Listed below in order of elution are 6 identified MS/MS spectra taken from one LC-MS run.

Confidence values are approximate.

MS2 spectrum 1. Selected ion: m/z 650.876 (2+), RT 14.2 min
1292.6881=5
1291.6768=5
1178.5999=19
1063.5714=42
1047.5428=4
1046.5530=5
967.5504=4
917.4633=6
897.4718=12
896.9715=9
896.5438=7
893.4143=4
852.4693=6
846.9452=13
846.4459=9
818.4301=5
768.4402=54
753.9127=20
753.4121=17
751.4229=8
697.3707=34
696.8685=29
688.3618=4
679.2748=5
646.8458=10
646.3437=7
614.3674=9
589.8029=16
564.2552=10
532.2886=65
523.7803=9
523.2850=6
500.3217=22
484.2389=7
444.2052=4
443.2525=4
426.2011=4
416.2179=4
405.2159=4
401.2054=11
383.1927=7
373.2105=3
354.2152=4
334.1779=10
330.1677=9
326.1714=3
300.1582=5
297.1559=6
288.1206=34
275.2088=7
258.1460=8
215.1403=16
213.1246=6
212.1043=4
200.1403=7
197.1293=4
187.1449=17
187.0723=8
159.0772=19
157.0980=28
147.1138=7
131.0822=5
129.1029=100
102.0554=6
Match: YGLAKPTPANLR
Probability correct: 0.90
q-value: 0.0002; Source protein: Adenylyl-sulfate reductase (DEACI_0465, A0A8S0XAH9)
Ion assignments: 334.18: b3; 405.22: b4; 768.44: y7; 896.54: y8
Another precursor seems to contribute: GVTGEITIDPNTHNPQKK/3 at m/z 650.34, with 147.11: y1; 157.10: b2; 258.15: b3; 275.21: y2; 500.32: y4; 614.37: y5; 751.42: y6; 852.47: y7; 1063.57: y9; 1178.60: y10; 1291.68: y11

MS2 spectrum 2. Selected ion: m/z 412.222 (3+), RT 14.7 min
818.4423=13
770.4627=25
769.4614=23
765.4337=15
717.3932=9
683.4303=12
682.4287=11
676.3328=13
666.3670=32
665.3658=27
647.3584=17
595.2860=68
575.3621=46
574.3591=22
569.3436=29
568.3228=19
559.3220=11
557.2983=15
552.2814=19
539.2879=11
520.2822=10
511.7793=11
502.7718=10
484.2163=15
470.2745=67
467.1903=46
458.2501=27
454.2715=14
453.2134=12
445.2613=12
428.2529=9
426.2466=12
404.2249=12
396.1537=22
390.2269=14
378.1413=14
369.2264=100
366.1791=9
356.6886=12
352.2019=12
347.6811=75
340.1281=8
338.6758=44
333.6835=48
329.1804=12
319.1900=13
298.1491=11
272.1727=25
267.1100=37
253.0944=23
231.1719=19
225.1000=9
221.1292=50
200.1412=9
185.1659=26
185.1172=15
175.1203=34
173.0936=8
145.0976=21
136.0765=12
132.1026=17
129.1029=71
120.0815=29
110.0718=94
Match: TAFPTDDALRK
Probability correct: 0.90
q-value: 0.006
Ion assignments: 120.08: imm. F; 129.10: y1-H2O; 145.10: a2; 173.09: b2; 200.14: y3-NH3++; 458.25: y8++; 717.39: y6; 818.44: y7
Another precursor seems to contribute: VLDHSLVTPPR/3 at m/z 411.90, with 175.12: y1; 272.17: y2; 369.23: y3; 470.27: y4; 552.28: b5; 569.34: y5; 665.37: b6; 682.43: y6; 769.46: y7

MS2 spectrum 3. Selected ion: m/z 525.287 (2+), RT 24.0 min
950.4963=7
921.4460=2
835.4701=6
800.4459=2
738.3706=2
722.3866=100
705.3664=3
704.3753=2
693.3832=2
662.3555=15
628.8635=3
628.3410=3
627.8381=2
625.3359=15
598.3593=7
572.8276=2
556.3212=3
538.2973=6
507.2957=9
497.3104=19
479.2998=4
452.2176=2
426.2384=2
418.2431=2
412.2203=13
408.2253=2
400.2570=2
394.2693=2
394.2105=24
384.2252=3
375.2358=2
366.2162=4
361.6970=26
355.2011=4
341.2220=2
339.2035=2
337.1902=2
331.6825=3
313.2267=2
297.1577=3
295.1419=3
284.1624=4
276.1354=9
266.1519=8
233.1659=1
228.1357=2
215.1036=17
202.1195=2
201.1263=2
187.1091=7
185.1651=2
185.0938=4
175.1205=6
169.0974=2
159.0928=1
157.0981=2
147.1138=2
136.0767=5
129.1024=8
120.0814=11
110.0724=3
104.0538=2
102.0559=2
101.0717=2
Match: VDIPSYSLR
Probability correct: 0.99
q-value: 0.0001; Source protein: Small ribosomal subunit protein uS4 (rpsD, A0A8S0XVB0)
Ion assignments: 136.08: imm. Y; 157.10: PS-CO internal; 175.12: y1; 185.09: PS internal; 187.11: a2; 201.13: SL internal; 215.10: b2; 361.70: y6++; 375.24: y3; 418.24: y7++; 538.30: y4; 625.34: y5; 704.38: y6-H2O; 705.37: y6-NH3; 722.39: y6; 835.47: y7; 950.50: y8

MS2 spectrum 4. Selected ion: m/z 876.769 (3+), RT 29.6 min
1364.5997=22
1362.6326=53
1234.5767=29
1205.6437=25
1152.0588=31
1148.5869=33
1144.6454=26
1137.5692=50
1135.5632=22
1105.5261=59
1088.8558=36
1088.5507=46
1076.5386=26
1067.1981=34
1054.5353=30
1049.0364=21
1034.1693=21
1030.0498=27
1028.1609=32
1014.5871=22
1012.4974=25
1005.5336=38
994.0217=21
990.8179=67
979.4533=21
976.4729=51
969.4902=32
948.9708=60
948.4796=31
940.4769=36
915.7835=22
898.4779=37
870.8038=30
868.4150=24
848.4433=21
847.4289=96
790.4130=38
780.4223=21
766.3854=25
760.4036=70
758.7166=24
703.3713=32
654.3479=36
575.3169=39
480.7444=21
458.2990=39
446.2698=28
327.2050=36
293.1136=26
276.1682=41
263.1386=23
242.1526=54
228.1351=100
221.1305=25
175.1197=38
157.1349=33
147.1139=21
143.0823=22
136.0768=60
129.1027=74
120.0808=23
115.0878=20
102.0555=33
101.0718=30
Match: LNVPETPFPATVGAEEESGQEAVTR
Probability correct: 0.99
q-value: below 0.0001; Source protein: Glucose-1-phosphate adenylyltransferase (DEACI_0988, A0A8S0Y253)
Ion assignments: 101.07: imm. Q; 102.06: imm. E; 120.08: imm. F; 175.12: y1; 228.14: b2; 276.17: y2; 327.21: b3; 446.27: y4; 575.32: y5; 654.35: b6; 703.37: y6; 760.40: y7; 847.43: y8; 898.48: b8; 976.47: y9; 979.45: y19-NH3++; 1105.53: y10; 1234.58: y11; 1362.63: y13

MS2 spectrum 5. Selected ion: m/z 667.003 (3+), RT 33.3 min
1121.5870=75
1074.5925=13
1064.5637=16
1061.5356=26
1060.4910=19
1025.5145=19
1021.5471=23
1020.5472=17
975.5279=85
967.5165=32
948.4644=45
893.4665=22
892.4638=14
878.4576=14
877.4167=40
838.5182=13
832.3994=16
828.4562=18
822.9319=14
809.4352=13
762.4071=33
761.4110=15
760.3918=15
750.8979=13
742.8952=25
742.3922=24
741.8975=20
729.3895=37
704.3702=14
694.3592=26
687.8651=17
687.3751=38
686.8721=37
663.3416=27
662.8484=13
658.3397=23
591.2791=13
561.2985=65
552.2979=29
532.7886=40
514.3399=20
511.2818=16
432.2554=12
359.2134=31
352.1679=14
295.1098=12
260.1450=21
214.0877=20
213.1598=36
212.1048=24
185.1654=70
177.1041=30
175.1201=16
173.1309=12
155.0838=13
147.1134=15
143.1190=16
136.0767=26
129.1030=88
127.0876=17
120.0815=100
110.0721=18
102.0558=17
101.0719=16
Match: GFFM(ox)QPTILADVDNKMR
Probability correct: 0.99
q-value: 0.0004; Source protein: Aldehyde dehydrogenase B (DEACI_0771, A0A8S0WW96)
Ion assignments: 101.07: imm. Q; 120.08: imm. F; 175.12: y1; 177.10: a2; 352.17: b3; 686.87: y12++; 687.38: y12++ 13C; 741.90: y13-H2O++; 742.39: y13-NH3++; 742.90: y13-NH3++ 13C; 750.90: y13++; 762.41: y6; 877.42: y7; 948.46: y8; 1061.54: y9

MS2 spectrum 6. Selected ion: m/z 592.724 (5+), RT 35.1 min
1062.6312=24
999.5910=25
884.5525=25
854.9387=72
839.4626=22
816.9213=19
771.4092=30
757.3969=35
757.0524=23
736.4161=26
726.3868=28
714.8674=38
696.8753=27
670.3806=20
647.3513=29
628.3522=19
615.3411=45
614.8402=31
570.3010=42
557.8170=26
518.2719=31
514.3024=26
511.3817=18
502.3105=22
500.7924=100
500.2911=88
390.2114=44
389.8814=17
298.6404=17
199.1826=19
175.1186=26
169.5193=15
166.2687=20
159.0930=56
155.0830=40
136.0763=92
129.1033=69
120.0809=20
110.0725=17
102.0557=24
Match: IKGTNPDLIWLPGYYNDDGLIVKQAR
Probability correct: 0.90
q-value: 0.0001; Source protein: Extracellular ligand-binding receptor (DEACI_0435, A0A8S0XAH4)
Ion assignments: 136.08: imm. Y; 155.08: PG internal; 159.09: imm. W; 175.12: y1; 500.29: y9++; 500.79: y9++ 13C; 502.31: y4; 514.30: b5; 557.82: y10++; 570.30: y15+++; 614.84: y11++; 615.34: y11++ 13C; 726.39: b7; 839.46: b8; 854.94: y15++; 884.55: y8; 999.59: y9

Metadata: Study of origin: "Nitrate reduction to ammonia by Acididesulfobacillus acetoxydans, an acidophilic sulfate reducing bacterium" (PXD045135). Sample origin: Acididesulfobacillus acetoxydans. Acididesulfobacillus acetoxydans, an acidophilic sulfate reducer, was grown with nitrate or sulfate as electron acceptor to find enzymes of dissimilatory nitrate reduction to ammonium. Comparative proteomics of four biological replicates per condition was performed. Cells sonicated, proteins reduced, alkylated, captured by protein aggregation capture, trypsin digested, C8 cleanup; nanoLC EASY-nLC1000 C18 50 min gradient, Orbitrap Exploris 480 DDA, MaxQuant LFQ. Conditions of this sample: strain: DSM 29876; material: cells; medium: anoxic basal medium with glycerol and yeast extract; time: mid-exponential phase; treatment: sulfate as electron acceptor (20 mM sulfate). Protein cleavage by trypsin. Setup: Orbitrap Exploris 480, HCD.